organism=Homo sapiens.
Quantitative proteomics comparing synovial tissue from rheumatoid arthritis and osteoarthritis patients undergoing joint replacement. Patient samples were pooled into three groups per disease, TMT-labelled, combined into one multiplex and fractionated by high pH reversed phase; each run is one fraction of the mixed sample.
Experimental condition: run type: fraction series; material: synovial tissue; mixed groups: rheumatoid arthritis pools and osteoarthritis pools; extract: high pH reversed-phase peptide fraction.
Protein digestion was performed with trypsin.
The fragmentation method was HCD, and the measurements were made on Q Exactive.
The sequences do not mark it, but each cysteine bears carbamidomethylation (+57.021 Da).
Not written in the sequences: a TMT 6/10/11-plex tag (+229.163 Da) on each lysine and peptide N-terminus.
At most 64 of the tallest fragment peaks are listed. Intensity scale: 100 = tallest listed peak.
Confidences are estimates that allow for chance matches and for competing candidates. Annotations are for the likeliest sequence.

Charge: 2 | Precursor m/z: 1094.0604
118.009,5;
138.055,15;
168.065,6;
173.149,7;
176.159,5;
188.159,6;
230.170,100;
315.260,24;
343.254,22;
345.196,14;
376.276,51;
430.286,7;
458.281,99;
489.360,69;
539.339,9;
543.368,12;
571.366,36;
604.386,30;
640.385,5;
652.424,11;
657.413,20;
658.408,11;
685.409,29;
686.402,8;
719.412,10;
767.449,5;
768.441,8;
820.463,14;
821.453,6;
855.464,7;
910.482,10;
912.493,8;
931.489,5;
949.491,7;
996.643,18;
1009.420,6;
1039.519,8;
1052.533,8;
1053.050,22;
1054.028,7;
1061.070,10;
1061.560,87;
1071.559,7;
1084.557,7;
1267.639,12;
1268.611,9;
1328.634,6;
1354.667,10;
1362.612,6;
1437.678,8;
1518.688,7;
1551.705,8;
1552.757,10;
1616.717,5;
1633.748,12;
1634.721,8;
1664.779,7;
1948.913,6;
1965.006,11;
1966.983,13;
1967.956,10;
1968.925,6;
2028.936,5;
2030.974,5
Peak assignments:
* 376.276 = y1 +K
* 539.339 = y2 +Y
* 652.424 = y3 +I
* 767.449 = y4 +D
* 345.196 = b1 +D
* 458.281 = b2 +L
* 571.366 = b3 +I
* 910.482 = b6 +SHD
* 1039.519 = b7 +E
* 1552.757 = y11-64
* 640.385 = b4-18
* 430.286 = a2
* 543.368 = a3
* 230.170 = whole tag
Rank 1: DLISHDEM(ox)FSDIYK 98%
Monoisotopic mass: 2186.0971 Da
Mass error: +4.2 ppm
Matched intensity: 37%
Bonds covered: 9 of 13
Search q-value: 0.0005
Source protein: Translationally-controlled tumor protein (TPT1, P13693)
Residues: 6-19
Species: Homo sapiens
Neutral mass: 2186.106 Da
Stretches of unproven order: S4-D6, M8-S10
Further peaks fit a co-eluting peptide: IDINM(ox)SGFNETDDLK [z=2] - y2 489.360, y3 604.386, b4 685.409, y4 719.412, y5 820.463, y9 1267.639, y10 1354.667